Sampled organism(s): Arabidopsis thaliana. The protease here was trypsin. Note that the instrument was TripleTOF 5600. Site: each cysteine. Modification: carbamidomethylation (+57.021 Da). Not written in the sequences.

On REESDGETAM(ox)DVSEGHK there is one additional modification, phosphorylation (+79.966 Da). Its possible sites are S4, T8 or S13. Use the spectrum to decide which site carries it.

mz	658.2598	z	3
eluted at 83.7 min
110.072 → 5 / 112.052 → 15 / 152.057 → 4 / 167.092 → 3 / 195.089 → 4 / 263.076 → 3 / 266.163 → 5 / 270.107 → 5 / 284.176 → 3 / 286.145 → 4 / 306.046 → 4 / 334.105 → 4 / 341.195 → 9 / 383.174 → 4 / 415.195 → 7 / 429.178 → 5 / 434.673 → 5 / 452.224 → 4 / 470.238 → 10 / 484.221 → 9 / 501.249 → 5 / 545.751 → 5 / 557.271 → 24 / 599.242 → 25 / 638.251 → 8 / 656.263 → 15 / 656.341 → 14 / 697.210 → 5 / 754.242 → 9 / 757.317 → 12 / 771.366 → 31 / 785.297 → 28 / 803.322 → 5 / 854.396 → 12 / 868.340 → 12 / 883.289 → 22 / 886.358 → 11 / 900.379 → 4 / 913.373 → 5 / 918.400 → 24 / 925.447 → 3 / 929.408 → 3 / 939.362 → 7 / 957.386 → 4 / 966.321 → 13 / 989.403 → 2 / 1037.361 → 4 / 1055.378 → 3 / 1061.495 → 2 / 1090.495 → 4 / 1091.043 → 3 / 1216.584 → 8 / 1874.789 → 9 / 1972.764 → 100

The observation of y10²⁺ at 545.751, b6 at 754.242 and b7 at 883.289 is consistent with S4 and inconsistent with T8. Ion evidence (y5 at 557.271, y7 at 771.366 and y8 at 918.400) fits S4, not S13. Position of the modification: S4. Written out: REES(ph)DGETAM(ox)DVSEGHK.

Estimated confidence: 0.99
Ions assigned: immonium H (110.072), int. GH-CO (167.092), int. GH (195.089), y2-H2O (266.163), y2 (284.176), y3 (341.195), b3 (415.195), y4-H2O (452.224), y4 (470.238), b4-H3PO4 (484.221), y10²⁺ (545.751), y5 (557.271), b5-H3PO4 (599.242), b6-H3PO4 (656.263), y6 (656.341), b5 (697.210), b6 (754.242), y7 (771.366), b7-H3PO4 (785.297), b7 (883.289), b8-H3PO4 (886.358), y8-H2O (900.379), y8 (918.400), y9-CH4SO (925.447), b9-H3PO4 (957.386), b8-H2O (966.321), b9-H2O (1037.361), b9 (1055.378), y10 (1090.495), p (1972.764)